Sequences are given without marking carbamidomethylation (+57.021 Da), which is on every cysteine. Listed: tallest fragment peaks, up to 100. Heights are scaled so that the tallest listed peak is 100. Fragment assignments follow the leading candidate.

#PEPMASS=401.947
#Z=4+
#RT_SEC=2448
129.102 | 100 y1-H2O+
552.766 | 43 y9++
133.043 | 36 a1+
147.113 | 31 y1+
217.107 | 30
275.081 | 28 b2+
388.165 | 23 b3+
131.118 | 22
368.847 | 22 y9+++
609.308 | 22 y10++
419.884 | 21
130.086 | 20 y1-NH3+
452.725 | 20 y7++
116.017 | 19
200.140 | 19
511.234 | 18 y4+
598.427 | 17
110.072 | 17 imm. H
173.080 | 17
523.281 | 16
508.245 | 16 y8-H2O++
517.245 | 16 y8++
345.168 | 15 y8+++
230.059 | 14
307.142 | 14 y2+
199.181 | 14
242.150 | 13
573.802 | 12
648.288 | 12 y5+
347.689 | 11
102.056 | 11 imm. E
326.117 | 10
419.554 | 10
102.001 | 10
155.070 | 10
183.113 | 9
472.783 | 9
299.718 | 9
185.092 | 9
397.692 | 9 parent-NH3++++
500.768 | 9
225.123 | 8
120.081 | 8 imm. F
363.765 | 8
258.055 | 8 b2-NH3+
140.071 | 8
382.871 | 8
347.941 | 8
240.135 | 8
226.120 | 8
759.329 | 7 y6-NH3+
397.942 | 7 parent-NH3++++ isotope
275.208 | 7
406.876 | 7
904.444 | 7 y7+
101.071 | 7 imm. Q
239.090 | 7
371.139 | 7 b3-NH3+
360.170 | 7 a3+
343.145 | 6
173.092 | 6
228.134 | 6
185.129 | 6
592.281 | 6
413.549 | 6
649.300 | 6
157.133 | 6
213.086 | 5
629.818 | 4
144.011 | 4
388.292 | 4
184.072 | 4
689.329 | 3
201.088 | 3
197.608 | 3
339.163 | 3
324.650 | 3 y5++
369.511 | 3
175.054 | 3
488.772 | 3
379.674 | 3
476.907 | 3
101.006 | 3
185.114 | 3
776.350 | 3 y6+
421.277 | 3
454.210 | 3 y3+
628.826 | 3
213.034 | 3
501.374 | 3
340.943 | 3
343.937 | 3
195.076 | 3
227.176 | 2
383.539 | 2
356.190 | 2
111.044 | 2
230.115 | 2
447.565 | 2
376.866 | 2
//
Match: CNLLAEKQHGFCK (0.99)
Calculated monoisotopic mass: 1603.7599 Da | Explained intensity: 50% | From protein: Alpha-2-HS-glycoprotein (Ahsg, P29699) | Protein positions: 219-231 | Taxon: Mus musculus | Observed mass: 1603.759 Da

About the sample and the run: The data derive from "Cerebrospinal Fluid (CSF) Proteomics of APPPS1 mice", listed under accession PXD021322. Biological source: Mus musculus. The study explores proteome changes in the cerebrospinal fluid of APPPS1 transgenic mice, a model of β-amyloidosis, across age and disease. The aim is to relate cerebrospinal fluid protein changes to disease-state microglia signatures. 5 µL CSF denatured in urea/thiourea, reduced with DTT, alkylated with IAA, digested with LysC and trypsin, desalted on C18 StageTips; label-free 270 min nanoLC on 50 cm PepMap C18, Q Exactive top-10 DDA, two technical replicates. Conditions of this sample: material: cerebrospinal fluid; time: adult. Digestion enzyme: trypsin. Fragment spectra were generated by HCD and measured on Q Exactive.